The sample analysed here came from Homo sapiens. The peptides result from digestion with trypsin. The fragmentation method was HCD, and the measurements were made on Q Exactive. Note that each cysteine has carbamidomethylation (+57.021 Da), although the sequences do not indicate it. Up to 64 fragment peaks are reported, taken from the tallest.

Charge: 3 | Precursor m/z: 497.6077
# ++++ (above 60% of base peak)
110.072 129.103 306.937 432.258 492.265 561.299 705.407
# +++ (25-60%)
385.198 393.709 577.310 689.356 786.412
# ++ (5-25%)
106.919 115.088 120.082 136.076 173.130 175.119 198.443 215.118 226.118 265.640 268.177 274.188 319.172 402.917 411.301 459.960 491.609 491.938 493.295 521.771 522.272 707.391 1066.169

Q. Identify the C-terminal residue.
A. The residue is arginine (R).

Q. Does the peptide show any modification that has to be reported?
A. No.

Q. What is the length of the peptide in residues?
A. The peptide is 12 residues long.

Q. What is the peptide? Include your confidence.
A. RKYEKPQELSGR
Assignment confidence: firm

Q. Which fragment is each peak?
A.
* 705.407 = b5
* 561.299 = y5
* 432.258 = y4
* 393.709 = y7^2
* 689.356 = y6
* 385.198 = y7-17^2
* 786.412 = y7
* 577.310 = b4
* 175.119 = y1
* 319.172 = y3
* 491.609 = prec-18^3
* 491.938 = prec-17^3
* 522.272 = y9^2
* 226.118 = PQ internal
* 268.177 = b2-17
* 136.076 = imm Y
* 521.771 = b8-17^2

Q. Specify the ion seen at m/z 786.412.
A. The peak at m/z 786.412 is y7: the last 7 residues (PQELSGR), charge 1+.